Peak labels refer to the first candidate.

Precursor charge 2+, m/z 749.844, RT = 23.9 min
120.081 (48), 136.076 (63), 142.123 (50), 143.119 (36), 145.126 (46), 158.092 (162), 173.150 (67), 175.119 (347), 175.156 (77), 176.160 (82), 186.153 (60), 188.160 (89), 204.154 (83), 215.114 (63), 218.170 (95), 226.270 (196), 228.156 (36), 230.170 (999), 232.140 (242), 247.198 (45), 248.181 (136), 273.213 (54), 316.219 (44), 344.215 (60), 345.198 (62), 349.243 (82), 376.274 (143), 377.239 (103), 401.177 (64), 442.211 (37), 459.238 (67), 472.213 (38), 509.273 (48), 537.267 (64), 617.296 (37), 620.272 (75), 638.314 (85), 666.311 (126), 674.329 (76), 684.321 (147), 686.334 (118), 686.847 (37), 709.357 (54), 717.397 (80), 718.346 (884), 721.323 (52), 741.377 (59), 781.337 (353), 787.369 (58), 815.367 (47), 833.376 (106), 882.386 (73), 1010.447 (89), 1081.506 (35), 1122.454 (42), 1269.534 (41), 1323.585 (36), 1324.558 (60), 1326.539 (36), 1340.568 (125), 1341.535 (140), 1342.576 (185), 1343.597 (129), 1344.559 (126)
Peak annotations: {"immonium F": 120.081, "y1-NH3": 158.092, "y1": 175.119, "y2-NH3": 215.114, "whole tag": 230.170, "y2": 232.140, "a1": 349.243, "b1": 377.239, "y4-NH3": 401.177, "y5-NH3": 472.213, "a2": 509.273, "b2": 537.267, "y6": 617.296, "a3": 638.314, "b3": 666.311, "y7": 718.346, "b4": 781.337, "y8-H2O": 815.367, "y8": 833.376, "b5": 882.386, "b6": 1010.447, "y10": 1122.454, "b10": 1324.558}
Ranked matches:
  (tmt)-FC(cam)EN(deam)TQAGEGR, 99%
Mods: a TMT 6/10/11-plex tag on the N-terminus, carbamidomethylation on C2 and deamidation on N4 | Chemical formula: C58[13C]4H96N17[15N]O23S | Calculated monoisotopic mass: 1497.6721 Da | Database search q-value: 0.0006

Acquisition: Organism(s): Homo sapiens. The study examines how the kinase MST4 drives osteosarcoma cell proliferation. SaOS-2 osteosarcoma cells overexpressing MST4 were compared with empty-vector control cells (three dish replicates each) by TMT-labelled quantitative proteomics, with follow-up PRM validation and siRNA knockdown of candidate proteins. Sample conditions: strain: SaOS-2; material: osteosarcoma cells; tmt mix: MST4 overexpression and empty vector control, three replicates each. Digestion was done with trypsin. How were the spectra acquired? On Orbitrap Fusion, using HCD.